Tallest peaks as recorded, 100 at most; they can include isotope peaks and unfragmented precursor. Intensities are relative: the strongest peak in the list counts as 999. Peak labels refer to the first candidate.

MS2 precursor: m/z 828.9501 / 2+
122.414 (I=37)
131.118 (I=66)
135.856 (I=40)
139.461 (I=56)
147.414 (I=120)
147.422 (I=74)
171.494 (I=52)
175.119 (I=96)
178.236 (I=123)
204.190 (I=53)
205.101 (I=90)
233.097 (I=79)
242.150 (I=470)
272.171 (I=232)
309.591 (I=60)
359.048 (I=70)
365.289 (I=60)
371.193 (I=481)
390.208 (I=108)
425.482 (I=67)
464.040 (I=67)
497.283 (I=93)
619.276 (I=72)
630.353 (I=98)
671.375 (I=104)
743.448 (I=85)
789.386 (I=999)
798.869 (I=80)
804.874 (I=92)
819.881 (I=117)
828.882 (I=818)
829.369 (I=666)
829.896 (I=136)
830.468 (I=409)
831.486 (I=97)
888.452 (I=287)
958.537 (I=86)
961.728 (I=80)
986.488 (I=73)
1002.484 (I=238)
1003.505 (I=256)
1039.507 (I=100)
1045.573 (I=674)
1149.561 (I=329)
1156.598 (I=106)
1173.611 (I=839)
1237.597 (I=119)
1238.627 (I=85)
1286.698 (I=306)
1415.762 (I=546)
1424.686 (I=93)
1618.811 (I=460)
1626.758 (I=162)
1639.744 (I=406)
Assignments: y1 +R at 175.119 | y2 +P at 272.171 | y6 at 630.353 | y7 +L at 743.448 | y9 +QS at 958.537 | y10 +S at 1045.573 | y11 +Q at 1173.611 | y12 +I at 1286.698 | y13 +E at 1415.762 | b2 +IQ at 242.150 | b3 +E at 371.193 | y11-NH3 at 1156.598
Candidate: IQEIQSQSLSGTIPR (0.99)
Molecular formula: C70H121N21O25
Theoretical neutral mass: 1655.8842 Da
Precursor error: +0.8 ppm
Cleavages seen: 9 of 14
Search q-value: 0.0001
Measured neutral mass: 1655.886 Da

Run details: The study covers Spodoptera frugiperda and Trichoplusia ni. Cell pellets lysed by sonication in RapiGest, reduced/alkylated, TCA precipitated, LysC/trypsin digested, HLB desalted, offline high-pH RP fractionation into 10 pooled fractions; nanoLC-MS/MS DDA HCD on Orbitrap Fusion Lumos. Recorded for this sample: strain: High Five; material: cells; extract: tryptic peptides, high pH reversed-phase prefractionated; method: MaxQuant Andromeda peak list, HCD FTMS. The digestion used trypsin. Charge deconvolution was applied to those fragments whose charge was readable.